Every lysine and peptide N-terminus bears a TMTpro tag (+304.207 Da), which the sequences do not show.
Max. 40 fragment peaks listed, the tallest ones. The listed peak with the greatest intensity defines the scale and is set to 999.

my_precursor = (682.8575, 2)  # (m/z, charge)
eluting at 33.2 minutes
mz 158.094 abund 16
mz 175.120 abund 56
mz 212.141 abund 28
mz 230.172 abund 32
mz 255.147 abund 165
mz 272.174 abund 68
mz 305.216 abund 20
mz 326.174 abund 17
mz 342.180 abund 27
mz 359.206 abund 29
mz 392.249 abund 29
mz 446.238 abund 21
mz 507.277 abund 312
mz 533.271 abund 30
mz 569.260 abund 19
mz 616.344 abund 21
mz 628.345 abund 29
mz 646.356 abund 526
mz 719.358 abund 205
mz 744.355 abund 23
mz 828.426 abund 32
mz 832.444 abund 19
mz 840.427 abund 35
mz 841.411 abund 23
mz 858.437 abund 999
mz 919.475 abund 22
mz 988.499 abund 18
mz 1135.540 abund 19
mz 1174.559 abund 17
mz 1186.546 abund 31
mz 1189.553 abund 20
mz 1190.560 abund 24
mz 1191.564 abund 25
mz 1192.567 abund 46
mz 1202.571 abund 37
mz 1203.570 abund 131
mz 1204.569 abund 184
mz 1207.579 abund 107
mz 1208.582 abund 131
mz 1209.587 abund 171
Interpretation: SDPDLSSSPR
Estimated probability: 99%
PTMs: only the fixed ones | Elemental formula: C50[13C]7H94N14[15N]2O22 | Calculated monoisotopic mass: 1363.6904 Da | Precursor mass error: +7.3 ppm | Explained intensity: 71% | Cleavages seen: 8 of 9 | Neutral mass: 1363.700 Da | Stretches of unproven order: P3-D4
Peak assignments: 158.094: y(1)-17; 175.120: y(1); 255.147: y(2)-17; 272.174: y(2); 305.216: whole tag; 326.174: int(PDL); 342.180: y(3)-17; 359.206: y(3); 392.249: b(1); 446.238: y(4); 507.277: b(2); 533.271: y(5); 628.345: y(6)-18; 646.356: y(6); 719.358: b(4); 744.355: y(7)-17; 832.444: b(5); 840.427: y(8)-18; 841.411: y(8)-17; 858.437: y(8); 919.475: b(6); 988.499: b(7)-18

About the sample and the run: Sample species: Mus musculus. Recorded for this sample: run type: fraction series; material: hippocampus; fraction: 20. Protein cleavage by trypsin. Run on Orbitrap Exploris 480, fragmented with HCD.